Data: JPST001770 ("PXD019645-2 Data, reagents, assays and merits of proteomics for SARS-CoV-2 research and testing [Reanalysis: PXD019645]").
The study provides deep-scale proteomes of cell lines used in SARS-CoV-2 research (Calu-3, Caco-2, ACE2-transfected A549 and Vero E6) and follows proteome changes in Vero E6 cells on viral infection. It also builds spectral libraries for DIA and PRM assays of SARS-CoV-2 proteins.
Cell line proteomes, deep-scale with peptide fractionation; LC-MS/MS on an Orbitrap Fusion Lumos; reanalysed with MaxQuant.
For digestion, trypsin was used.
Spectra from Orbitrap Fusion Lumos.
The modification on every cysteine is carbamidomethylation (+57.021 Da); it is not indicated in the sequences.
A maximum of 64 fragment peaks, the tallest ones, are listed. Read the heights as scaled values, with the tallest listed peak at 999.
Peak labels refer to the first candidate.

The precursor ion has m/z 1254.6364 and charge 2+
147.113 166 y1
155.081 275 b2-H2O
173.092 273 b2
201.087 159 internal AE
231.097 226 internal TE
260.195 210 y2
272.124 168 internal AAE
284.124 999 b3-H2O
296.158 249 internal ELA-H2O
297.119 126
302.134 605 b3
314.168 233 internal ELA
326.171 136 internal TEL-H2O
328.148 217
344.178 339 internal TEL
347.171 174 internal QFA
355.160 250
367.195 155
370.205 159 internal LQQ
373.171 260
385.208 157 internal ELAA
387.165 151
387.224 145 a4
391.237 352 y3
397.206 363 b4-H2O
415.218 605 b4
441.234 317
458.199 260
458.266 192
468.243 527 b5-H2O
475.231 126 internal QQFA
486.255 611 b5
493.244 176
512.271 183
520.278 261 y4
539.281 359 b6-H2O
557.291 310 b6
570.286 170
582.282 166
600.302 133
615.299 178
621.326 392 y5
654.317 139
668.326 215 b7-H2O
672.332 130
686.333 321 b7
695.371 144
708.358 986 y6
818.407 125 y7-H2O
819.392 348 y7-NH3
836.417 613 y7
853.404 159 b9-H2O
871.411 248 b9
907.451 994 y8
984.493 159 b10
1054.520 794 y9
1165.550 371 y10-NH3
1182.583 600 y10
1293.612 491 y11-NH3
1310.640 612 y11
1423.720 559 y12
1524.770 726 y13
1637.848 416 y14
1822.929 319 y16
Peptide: ATELAAEGQLTLQQFAQSTEMLK
Assignment confidence: 0.99
Mass error: +0.2 ppm; Explained intensity: 84%; Bonds covered: 20 of 22; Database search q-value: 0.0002; Observed mass: 2507.258 Da; Stretches of unproven order: A1-T2, G8-Q9